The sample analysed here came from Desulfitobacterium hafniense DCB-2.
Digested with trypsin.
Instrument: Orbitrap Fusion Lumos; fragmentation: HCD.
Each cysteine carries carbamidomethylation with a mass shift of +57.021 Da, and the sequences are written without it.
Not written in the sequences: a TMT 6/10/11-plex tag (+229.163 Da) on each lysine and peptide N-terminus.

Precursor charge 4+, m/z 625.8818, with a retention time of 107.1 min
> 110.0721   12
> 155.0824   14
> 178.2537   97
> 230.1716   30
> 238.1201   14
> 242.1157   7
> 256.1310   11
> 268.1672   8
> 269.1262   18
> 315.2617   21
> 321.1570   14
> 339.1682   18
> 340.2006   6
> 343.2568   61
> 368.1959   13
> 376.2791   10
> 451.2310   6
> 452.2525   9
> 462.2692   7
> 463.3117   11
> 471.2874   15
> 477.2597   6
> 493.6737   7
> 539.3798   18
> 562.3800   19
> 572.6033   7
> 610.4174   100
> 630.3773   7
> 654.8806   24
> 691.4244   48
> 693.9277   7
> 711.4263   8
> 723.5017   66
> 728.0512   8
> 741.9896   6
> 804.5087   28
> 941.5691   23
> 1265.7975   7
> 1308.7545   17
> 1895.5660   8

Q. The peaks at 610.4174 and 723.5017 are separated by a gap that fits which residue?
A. Gap 113.0843: leucine or isoleucine (L/I), residue mass 113.0841.

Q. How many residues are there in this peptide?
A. It has 20 residues.

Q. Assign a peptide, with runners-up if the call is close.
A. IPVALPGTTLPNGVHIEVSK (secure)

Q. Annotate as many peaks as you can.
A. 110.0721 -> imm H; 155.0824 -> int(PG); 230.1716 -> cleaved tag; 238.1201 -> int(PGT-H2O); 256.1310 -> int(PGT); 268.1672 -> int(PVA); 269.1262 -> int(PNG); 315.2617 -> a1; 343.2568 -> b1; 368.1959 -> int(PNGV); 376.2791 -> y1; 463.3117 -> y2; 471.2874 -> y6²⁺; 539.3798 -> b3; 562.3800 -> y3; 610.4174 -> b4; 654.8806 -> y10²⁺; 691.4244 -> y4; 711.4263 -> y11²⁺; 723.5017 -> b5; 804.5087 -> y5; 941.5691 -> y6; 1308.7545 -> y10

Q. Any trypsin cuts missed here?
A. The peptide contains none.

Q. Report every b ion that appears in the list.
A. b1, b3, b4 and b5.

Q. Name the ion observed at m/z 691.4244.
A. It is y4 at m/z 691.4244: the last 4 residues (EVSK), charge 1+.